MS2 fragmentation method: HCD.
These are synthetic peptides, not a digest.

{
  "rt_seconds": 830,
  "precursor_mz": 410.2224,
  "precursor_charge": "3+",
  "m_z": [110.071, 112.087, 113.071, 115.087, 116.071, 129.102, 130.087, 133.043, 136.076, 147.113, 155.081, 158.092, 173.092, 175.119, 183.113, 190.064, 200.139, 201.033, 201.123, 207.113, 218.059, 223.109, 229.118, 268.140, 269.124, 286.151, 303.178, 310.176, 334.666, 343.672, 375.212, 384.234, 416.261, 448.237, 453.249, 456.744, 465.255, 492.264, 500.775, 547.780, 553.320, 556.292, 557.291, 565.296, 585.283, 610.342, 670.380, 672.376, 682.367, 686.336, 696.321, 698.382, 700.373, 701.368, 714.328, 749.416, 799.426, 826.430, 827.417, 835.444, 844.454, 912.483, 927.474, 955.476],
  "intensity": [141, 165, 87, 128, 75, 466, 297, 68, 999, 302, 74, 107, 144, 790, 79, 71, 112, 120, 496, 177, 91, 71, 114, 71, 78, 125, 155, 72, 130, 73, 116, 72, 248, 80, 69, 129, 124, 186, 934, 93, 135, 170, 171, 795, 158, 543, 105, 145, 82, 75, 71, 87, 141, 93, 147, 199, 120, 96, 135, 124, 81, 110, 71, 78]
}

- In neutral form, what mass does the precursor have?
  The neutral mass is 1227.645 Da, from (m/z − 1.00728) × 3.

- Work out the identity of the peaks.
  175.12 y1 | 303.18 y2 | 416.26 y3 | 553.32 y4 | 610.34 y5 | 465.26 y7++ | 500.78 y8++ | 565.30 y9++ | 229.12 b2 | 158.09 y1-NH3 | 286.15 y2-NH3 | 749.42 y6-NH3 | 375.21 y6-NH3++ | 912.48 y7-NH3 | 456.74 y7-NH3++ | 492.26 y8-NH3++ | 556.29 y9-H2O++ | 201.12 a2 | 110.07 imm H | 112.09 imm R-NH3 | 136.08 imm Y

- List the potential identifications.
  VEAYRGHLQR (99%)

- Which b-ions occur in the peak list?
  b2.